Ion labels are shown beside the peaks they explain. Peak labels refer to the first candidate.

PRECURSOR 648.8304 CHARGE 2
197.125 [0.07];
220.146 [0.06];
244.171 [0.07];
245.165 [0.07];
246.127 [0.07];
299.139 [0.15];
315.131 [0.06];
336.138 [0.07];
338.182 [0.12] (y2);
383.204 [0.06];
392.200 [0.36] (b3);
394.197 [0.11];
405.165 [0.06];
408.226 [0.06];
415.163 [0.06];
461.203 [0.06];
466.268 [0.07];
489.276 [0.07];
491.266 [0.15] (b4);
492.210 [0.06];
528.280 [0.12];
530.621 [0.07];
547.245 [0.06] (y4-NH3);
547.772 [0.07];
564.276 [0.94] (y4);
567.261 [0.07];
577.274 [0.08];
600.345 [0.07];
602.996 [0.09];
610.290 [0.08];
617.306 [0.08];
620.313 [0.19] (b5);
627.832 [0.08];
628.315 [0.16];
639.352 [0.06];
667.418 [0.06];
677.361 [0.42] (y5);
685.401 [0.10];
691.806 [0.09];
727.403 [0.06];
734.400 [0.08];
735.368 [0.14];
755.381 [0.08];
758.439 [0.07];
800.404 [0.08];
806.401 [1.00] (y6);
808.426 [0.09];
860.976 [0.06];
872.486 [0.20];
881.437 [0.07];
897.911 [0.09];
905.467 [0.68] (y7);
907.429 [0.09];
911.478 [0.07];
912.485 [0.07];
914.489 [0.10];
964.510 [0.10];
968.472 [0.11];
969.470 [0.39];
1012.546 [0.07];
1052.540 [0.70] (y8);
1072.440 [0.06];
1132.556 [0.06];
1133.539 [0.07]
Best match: MLFVEIPEYR
Certainty: 0.99
Modified residues: none | Formula: C61H93N13O16S | Calculated mass: 1295.6584 Da | Intensity explained: 49% | Bonds covered: 6 of 9 | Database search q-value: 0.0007 | Source protein: Nuclear factor of activated T-cells, cytoplasmic 2 (NFATC2, Q13469) | Position in protein: 637-646 | Neutral mass: 1295.646 Da | Cleavage: one end was not made by the enzyme | Residues the ladder does not order: M1-L2, P7-E8, Y9-R10

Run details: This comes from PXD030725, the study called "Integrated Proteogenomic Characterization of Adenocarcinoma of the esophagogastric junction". Sample from Homo sapiens. Sample details: material: esophagogastric junction tissue. Proteins were subjected to digestion with trypsin. Analysis was carried out on autoflex.